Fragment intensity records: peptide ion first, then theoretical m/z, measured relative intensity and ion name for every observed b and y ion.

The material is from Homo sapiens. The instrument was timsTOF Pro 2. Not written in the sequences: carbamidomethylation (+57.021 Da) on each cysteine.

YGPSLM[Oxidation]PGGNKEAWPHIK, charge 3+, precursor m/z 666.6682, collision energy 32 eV
397.256 95 y3
494.309 51 y4
624.290 86 b12^2+
665.296 62 b6
667.354 82 y12^2+
680.388 24 y5
740.872 89 y13^2+
751.425 39 y6
797.414 53 y14^2+
840.930 67 y15^2+
880.468 46 y7
889.456 100 y16^2+
917.967 58 y17^2+
1008.562 28 y8

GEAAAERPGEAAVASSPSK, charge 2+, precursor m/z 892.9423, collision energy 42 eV
331.198 67 y3
418.230 100 y4
505.262 58 y5
529.225 51 b6
576.299 74 y6
685.326 84 b7
817.441 96 y9
1003.505 66 y11
1110.517 17 b12
1209.586 65 b13
1256.659 8 y13
1454.687 45 b16

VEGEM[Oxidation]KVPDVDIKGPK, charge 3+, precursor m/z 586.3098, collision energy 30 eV
301.187 20 y3
484.774 100 y9^2+
608.282 67 b11^2+
657.393 29 y6
690.313 49 b6
756.461 41 y7
764.906 90 y14^2+
789.381 60 b7
871.488 77 y8
968.541 38 y9

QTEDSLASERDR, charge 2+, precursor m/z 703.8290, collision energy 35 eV
446.247 93 y3
733.359 100 y6
745.336 71 b7
933.475 86 y8
1048.502 54 y9
1232.539 54 b11

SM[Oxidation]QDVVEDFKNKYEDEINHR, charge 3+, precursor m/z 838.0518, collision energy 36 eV
363.133 49 b3
426.221 56 y3
478.160 81 b4
539.305 59 y4
577.229 56 b5
668.347 51 y5
676.297 45 b6
719.338 52 b12^2+
723.360 64 y11^2+
783.374 62 y6
800.869 55 b13^2+
805.340 16 b7
854.408 67 y13^2+
865.391 65 b14^2+
912.417 39 y7
918.929 48 y14^2+
922.904 55 b15^2+
968.463 100 y15^2+
1017.998 43 y16^2+
1075.480 34 y8
1075.511 52 y17^2+
1139.540 45 y18^2+
1195.530 32 b10
1317.618 15 y10

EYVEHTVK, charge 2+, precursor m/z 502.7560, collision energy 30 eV
347.229 28 y3
484.288 52 y4
613.330 26 y5
712.399 100 y6
759.331 17 b6
875.462 41 y7

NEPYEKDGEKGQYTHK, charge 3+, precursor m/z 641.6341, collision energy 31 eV
531.722 73 b9^2+
633.251 58 b5
676.341 47 y5
733.363 53 y6
791.878 53 y13^2+
840.405 67 y14^2+
876.373 31 b7
1047.522 100 y9

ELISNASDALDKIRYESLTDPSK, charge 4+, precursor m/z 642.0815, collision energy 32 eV
331.198 67 y3
629.320 94 b12^2+
654.843 57 y11^2+
747.388 87 y7
776.404 74 y13^2+
925.978 86 y16^2+
969.494 81 y17^2+
1005.013 53 y18^2+
1105.550 100 y20^2+

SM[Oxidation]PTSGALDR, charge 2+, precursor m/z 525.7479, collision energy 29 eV
403.230 19 y3
531.289 37 y5
618.321 19 y6
719.368 34 y7
816.421 100 y8

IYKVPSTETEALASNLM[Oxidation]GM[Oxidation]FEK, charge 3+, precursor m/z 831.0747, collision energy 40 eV
504.318 100 b4
570.259 36 y4
574.795 98 b10^2+
627.281 87 y5
688.403 84 b6
887.400 47 y7
1001.443 43 y8
1019.541 30 b9
1088.475 42 y9
1108.534 67 b20^2+
1159.512 70 y10
1219.620 36 b11
1343.633 39 y12

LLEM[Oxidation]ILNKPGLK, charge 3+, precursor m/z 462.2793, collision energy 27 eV
385.250 76 y7^2+
414.271 83 y4
503.253 60 b4
515.310 56 y9^2+
542.366 100 y5
579.831 59 y10^2+
616.337 11 b5
636.373 24 y11^2+
656.409 55 y6
769.493 67 y7
882.577 56 y8

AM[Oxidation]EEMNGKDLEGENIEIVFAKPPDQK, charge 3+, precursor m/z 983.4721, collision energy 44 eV
390.198 19 y3
465.756 66 y8^2+
477.165 42 b4
515.290 61 y9^2+
571.832 52 y10^2+
584.304 100 y5
712.399 37 y6
722.248 58 b6
749.917 40 y13^2+
782.816 61 b14^2+
783.436 39 y7
839.358 50 b15^2+
903.880 89 b16^2+
930.504 32 y8
960.422 30 b17^2+
1021.526 43 y18^2+
1029.573 35 y9
1119.009 43 b20^2+
1142.657 25 y10
1171.105 34 y21^2+
1264.518 24 b11
1271.699 42 y11